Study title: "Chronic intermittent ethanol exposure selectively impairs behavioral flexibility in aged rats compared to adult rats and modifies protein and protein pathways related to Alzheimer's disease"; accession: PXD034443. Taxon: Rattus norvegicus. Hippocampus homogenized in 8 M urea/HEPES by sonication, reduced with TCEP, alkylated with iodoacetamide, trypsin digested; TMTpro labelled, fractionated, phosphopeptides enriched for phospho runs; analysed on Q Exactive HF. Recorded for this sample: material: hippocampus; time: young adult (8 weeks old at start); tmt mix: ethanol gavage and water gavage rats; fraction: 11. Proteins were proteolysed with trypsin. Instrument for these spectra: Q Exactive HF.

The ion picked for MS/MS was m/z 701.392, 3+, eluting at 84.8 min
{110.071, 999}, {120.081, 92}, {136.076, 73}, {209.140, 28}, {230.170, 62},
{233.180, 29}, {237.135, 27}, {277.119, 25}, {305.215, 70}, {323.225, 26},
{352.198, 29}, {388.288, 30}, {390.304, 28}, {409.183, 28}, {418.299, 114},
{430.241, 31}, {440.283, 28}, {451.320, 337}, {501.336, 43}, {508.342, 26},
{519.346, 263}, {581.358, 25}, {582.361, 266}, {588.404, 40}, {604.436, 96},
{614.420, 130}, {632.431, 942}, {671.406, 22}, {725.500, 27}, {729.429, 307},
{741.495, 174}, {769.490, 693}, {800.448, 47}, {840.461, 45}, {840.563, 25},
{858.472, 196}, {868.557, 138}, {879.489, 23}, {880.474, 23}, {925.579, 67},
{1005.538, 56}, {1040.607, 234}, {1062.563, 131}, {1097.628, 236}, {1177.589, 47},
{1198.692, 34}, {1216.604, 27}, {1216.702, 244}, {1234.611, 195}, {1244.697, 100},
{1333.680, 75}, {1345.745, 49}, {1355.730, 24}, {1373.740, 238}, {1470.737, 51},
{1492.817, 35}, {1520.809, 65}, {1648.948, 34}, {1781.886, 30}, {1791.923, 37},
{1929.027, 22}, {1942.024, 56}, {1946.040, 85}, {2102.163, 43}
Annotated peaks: 110.071 [imm(H)] | 120.081 [imm(F)] | 209.140 [int. HV-CO] | 237.135 [int. HV] | 277.119 [int. FE] | 305.215 [cleaved tag] | 352.198 [int. TLH] | 390.304 [a1+] | 409.183 [int. HVGD] | 418.299 [b1+] | 451.320 [y1+] | 501.336 [b2-H2O+] | 519.346 [b2+] | 582.361 [y2+] | 604.436 [a3+] | 614.420 [b3-H2O+] | 632.431 [b3+] | 729.429 [y3+] | 741.495 [a4+] | 769.490 [b4+] | 840.461 [y4-H2O+] | 840.563 [a5+] | 858.472 [y4+] | 868.557 [b5+] | 925.579 [b6+] | 1005.538 [y5+] | 1040.607 [b7+] | 1062.563 [y6+] | 1097.628 [b8+] | 1177.589 [y7+] | 1216.604 [y8-H2O+] | 1216.702 [a9+] | 1234.611 [y8+] | 1244.697 [b9+] | 1333.680 [y9+] | 1345.745 [a10+] | 1355.730 [b10-H2O+] | 1373.740 [b10+] | 1470.737 [y10+] | 1492.817 [a11+] | 1520.809 [b11+] | 2102.163 [parent+]
Candidates, best first:
* [TMTpro]-LTLHVGDGFEFMK[TMTpro] - 99%
Chemical formula: C85[13C]14H154N18[15N]4O25S; Explained intensity: 90%; Cleavages seen: 12 of 12; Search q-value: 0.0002